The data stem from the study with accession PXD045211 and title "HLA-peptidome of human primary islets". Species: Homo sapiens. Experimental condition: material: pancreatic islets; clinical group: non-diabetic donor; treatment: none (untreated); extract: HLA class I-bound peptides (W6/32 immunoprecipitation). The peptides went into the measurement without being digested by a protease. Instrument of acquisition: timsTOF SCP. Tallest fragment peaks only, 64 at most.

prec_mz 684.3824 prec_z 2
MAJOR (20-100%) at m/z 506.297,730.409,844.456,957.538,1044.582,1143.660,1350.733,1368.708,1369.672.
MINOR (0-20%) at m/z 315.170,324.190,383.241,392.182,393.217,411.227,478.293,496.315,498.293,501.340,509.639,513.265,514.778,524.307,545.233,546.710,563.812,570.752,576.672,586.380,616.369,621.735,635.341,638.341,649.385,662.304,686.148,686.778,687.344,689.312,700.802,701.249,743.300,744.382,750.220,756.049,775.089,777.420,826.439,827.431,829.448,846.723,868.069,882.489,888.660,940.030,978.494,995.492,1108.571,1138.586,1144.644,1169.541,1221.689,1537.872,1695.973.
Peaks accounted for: int. SLN (315.17) | b3 (324.19) | b4-H2O (393.22) | b4 (411.23) | a5 (496.32) | y4 (501.34) | b5-H2O (506.30) | b5 (524.31) | y10-NH3++ (563.81) | y5 (616.37) | b6 (638.34) | y6 (730.41) | y7-H2O (826.44) | y7-NH3 (827.43) | y7 (844.46) | y8 (957.54) | b9 (995.49) | y9 (1044.58) | b10 (1108.57) | y10 (1143.66) | b11 (1221.69)
First choice: (pyro)-QIVSLNNDQLLK (prob. 99%)
Monoisotopic mass: 1366.7456 Da
Mass error: +3.4 ppm
Intensity explained: 52%
Bond coverage: 10 of 11
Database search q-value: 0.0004
Source protein: Leucine-rich repeat transmembrane protein FLRT2 (FLRT2, O43155)
Position in protein: 608-619
Precursor neutral mass: 1366.750 Da
Order not shown by the fragments: Q1-I2